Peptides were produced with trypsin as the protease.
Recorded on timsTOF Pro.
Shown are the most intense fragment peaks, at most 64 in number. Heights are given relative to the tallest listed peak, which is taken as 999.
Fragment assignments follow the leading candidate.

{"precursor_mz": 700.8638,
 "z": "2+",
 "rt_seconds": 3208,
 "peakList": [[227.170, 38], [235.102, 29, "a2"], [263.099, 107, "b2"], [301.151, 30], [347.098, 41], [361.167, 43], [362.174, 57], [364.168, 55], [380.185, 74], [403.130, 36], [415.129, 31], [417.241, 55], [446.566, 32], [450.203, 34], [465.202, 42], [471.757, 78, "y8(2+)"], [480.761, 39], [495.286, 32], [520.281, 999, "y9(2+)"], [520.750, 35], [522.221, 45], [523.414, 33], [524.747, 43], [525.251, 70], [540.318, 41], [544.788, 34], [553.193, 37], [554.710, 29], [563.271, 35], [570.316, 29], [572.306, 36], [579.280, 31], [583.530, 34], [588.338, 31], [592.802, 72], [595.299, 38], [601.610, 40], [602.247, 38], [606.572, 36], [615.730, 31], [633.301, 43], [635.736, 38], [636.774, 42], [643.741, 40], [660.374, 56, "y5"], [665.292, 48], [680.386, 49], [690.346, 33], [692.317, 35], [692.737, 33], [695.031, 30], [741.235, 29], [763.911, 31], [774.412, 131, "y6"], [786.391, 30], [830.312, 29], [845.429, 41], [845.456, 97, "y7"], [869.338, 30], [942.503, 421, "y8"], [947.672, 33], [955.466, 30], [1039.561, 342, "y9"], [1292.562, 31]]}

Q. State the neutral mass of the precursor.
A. Mass (neutral) 1399.713 Da, computed as (m/z − 1.00728) × 2.

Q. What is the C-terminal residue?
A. Arginine, R.

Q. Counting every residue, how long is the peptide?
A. Residue count: 12.

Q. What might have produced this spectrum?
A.
- FDVPPANSVLWR, 0.99